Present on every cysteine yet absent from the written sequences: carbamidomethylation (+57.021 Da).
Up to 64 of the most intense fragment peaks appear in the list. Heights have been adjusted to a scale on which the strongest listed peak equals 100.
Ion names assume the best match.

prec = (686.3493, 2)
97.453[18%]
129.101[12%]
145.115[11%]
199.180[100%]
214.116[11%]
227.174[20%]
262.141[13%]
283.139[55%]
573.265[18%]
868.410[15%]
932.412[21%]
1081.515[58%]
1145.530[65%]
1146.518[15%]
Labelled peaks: y2 +DK at 262.141, y8 at 932.412, y11 +GGV at 1145.530, y11^2 at 573.265, b2 +II at 227.174, y1-H2O at 129.101, y8-CH4SO at 868.410, a2 at 199.180, internal GGV at 214.116
Top hit: IIGGVIM(+15.99)THGDDK (confidence 90%)
Elemental formula: C58H98N16O20S
Calculated mass: 1370.6864 Da
Bond coverage: 3 of 12
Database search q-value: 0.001
Protein match: proline--tRNA ligase (CHLRE_09g406200v5, A0A2K3DFA0)
Protein positions: 343-355
Protein's organism: Chlamydomonas reinhardtii
Neutral mass: 1370.684 Da
Order taken from the database: G3-V5, I6-D11, D12-K13

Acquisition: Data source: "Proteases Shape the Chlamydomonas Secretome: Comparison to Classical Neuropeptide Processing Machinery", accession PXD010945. Sample origin: Chlamydomonas reinhardtii. Sample details: material: soluble secretome of mating gametes; extract: SDS-PAGE gel slice, tryptic digest. Digestion: trypsin. The instrument was Orbitrap Fusion.